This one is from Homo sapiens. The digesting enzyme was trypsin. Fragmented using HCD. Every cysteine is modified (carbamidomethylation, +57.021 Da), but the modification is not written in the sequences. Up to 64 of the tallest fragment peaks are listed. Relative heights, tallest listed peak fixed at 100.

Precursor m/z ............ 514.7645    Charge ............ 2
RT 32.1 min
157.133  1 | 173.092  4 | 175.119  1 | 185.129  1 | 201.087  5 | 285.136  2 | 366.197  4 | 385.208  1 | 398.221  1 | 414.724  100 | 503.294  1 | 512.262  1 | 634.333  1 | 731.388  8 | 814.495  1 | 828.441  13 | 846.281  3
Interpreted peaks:
175.119  y1 +R
503.294  y4 +SLQ
634.333  y5 +M
731.388  y6 +P
366.197  y6^2
828.441  y7 +P
414.724  y7^2
201.087  b2 +AE
173.092  a2
Proposed sequence: AEPPMSLQR (confident, 99%)
PTMs: none | Calculated monoisotopic mass: 1027.5121 Da | Precursor error: +2.3 ppm | Explained intensity: 92% | Bonds covered: 5 of 8 | Protein match: Ubinuclein-2 (UBN2, Q6ZU65) | Location: 80-88 | Measured neutral mass: 1027.514 Da | Order not fixed by the main ion series: A1-E2, S6-Q8